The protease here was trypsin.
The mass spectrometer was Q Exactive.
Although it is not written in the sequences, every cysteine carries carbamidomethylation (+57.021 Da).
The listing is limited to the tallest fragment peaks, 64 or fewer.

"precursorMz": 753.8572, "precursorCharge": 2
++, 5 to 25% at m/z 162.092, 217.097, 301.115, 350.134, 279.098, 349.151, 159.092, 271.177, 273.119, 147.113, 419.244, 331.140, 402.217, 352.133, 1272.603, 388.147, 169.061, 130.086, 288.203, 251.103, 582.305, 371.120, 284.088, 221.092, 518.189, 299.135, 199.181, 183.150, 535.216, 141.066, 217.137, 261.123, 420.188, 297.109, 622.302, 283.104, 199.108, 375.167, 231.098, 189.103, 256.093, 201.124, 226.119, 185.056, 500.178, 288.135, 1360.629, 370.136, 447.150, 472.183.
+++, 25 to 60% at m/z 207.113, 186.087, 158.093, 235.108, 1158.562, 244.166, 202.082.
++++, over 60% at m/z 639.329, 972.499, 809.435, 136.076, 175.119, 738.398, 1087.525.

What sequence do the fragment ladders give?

From precursor m/z 753.8572 and charge 2+, the neutral mass comes to 1505.700 Da.

y series, read from the C-terminus, starting from water plus a proton (19.018):
y1 175.119: +156.101 = R
y2 288.203: +113.084 = L/I
y3 419.244: +131.041 = M
y4 582.305: +163.061 = Y
y5 639.329: +57.024 = G
y6 738.398: +99.069 = V
y7 809.435: +71.037 = A
y8 972.499: +163.064 = Y
y9 1087.525: +115.026 = D
y10 1158.562: +71.037 = A
y11 1272.603: +114.041 = N
From the last y ion to the whole peptide (MH+): 234.10 = a gap (could be A + Y, or F + S, or H + P, in either order)

b series (read from the N-terminus; start 1.007, a proton):
b2 235.108: +234.101 = a gap (could be A + Y, or F + S, or H + P, in either order)
b3 349.151: +114.043 = N
b4 420.188: +71.037 = A
b5 535.216: +115.028 = D

So far the sequence reads <234.101>NADYAVGYMLR, with masses in place of the unread parts. I and L are not distinguished.

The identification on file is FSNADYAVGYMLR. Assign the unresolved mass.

234.101 = FS (calculated 234.100)
Total: 1505.697 Da calculated, 1505.700 Da from the precursor.

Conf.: secure
Marked peaks:
- imm Y, 136.076
- y1-NH3, 158.093
- y1, 175.119
- NA internal, 186.087
- SN internal, 202.082
- a2, 207.113
- b2-H2O, 217.097
- GY internal, 221.092
- b2, 235.108
- DY-CO internal, 251.103
- y2-NH3, 271.177
- SNA internal, 273.119
- DY internal, 279.098
- y2, 288.203
- NAD internal, 301.115
- b3-H2O, 331.140
- b3, 349.151
- ADY internal, 350.134
- GYM internal, 352.133
- SNAD internal, 388.147
- y3-NH3, 402.217
- y3, 419.244
- b4, 420.188
- b5-NH3, 518.189
- b5, 535.216
- y4, 582.305
- y5-NH3, 622.302
- y5, 639.329
- y6, 738.398
- y7, 809.435
- y8, 972.499
- y9, 1087.525
- y10, 1158.562
- y11, 1272.603